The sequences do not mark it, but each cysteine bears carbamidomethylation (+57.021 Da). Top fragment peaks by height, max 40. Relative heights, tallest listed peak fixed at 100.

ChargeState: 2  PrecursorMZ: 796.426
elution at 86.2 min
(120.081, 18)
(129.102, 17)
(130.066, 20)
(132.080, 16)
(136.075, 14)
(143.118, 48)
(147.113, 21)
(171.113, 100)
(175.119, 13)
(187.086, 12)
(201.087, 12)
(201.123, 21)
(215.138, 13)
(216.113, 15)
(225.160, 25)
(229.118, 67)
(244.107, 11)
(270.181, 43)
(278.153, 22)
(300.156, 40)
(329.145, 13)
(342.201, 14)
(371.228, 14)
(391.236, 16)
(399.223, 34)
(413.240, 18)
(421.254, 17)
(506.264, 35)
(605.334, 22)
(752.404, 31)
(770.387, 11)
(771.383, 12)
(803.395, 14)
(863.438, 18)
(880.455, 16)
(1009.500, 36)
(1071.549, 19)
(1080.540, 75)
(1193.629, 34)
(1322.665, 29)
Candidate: VAVEIAEQFVDLMK, probability 99%
Mods: none | Theoretical neutral mass: 1590.8327 Da | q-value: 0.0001 | Protein match: phosphoglycerate dehydrogenase (DPMN_057570, A0A9D4C0G7) | Species: Dreissena polymorpha
Ions assigned:
120.08: imm(F)
129.10: y(1)-H2O
143.12: a(2)
147.11: y(1)
171.11: b(2)
201.09: int AE
201.12: int VE-CO
229.12: int VE
270.18: b(3)
278.15: y(2)
300.16: int AVE
329.15: int AEQ
342.20: int VEI
371.23: a(4)
391.24: y(3)
399.22: b(4)
413.24: int AVEI
506.26: y(4)
605.33: y(5)
752.40: y(6)
863.44: y(7)-NH3
880.46: y(7)
1009.50: y(8)
1080.54: y(9)
1193.63: y(10)
1322.67: y(11)

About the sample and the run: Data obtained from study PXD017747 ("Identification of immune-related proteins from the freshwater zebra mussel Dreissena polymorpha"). The sample was sourced from Dreissena polymorpha. The protease used was trypsin. Source instrument: Q Exactive HF.